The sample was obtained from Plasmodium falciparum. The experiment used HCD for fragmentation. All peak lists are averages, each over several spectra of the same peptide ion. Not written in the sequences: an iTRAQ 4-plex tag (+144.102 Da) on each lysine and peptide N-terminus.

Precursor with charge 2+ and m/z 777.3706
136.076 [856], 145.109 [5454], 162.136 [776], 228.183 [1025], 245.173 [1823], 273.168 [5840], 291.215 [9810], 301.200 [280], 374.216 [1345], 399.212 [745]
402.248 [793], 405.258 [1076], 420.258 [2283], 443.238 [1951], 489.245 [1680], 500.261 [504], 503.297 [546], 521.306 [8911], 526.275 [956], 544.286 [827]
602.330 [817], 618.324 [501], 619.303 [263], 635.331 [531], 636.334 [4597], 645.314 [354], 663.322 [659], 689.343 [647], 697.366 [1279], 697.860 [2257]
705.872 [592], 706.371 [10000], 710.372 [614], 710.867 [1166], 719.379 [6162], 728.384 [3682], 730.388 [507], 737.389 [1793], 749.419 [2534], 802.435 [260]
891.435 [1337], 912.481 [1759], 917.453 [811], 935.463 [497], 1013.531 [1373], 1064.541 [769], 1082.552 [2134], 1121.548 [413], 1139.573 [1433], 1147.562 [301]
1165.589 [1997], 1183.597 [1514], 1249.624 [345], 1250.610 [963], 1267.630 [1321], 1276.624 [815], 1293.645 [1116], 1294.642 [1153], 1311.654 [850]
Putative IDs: {"QTS(ph)TYIDTEK": "high"}
Monoisotopic mass: 1552.7266 Da
Matched intensity: 55%
Cleavages seen: 9 of 9
Protein match: Cytoadherence-linked asexual protein 3.1 (CLAG3.1, O77310)
Protein positions: 1380-1389
Order not shown by the fragments: none
Assigned peaks:
136.076  immonium Y
145.109  intact tag
245.173  a1
273.168  b1
291.215  y1
374.216  b2
402.248  y2-H2O
420.258  y2
443.238  b3-H3PO4
503.297  y3-H2O
521.306  y3
544.286  b4-H3PO4
618.324  y4-H2O
619.303  y4-NH3
636.334  y4
728.384  parent-H3PO4++
749.419  y5
912.481  y6
935.463  b7-H3PO4
1013.531  y7
1082.552  y8-H3PO4
1183.597  y9-H3PO4